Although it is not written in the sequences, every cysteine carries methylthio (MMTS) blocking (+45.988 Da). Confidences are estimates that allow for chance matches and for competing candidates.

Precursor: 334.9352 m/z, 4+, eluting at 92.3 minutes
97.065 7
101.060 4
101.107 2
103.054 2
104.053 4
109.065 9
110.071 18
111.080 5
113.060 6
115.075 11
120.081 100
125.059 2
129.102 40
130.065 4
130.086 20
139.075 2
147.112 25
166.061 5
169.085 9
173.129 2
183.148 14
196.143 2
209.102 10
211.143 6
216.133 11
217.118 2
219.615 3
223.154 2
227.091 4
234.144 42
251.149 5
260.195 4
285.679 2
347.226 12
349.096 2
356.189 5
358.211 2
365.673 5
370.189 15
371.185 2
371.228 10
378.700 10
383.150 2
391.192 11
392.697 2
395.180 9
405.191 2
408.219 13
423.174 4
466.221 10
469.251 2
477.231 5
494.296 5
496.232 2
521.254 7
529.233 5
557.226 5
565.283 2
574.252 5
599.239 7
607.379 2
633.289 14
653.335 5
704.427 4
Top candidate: NMHLHPLFLSK 0.99
PTMs: none; Intensity explained: 61%; Cleavages seen: 8 of 10; From protein: 5'-3' exoribonuclease 1 (XRN1, P22147); Position in protein: 990-1000; Precursor neutral mass: 1335.712 Da
Fragment annotation: K immonium at 101.107, M immonium at 104.053, y2-17^2 at 109.065, H immonium at 110.071, F immonium at 120.081, y1-18 at 129.102, y1-17 at 130.086, y1 at 147.112, internal PL-28 at 183.148, internal PL at 211.143, y2-18 at 216.133, y2-17 at 217.118, internal HL-28 at 223.154, y2 at 234.144, internal HL at 251.149, y3 at 347.226, internal PLF at 358.211, b6^2 at 365.673, b3 at 383.150, y4 at 494.296, b4 at 496.232, y5 at 607.379, b5 at 633.289, y6 at 704.427

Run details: Sampled organism(s): Saccharomyces cerevisiae. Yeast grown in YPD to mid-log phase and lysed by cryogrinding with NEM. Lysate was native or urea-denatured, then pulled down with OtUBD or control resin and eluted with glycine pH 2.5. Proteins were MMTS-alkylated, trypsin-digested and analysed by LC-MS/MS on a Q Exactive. Recorded for this sample: material: whole cell lysate, affinity pulldown eluate; medium: YPD; time: mid-exponential phase. Enzymatic digestion was performed using trypsin. Measured on Q Exactive.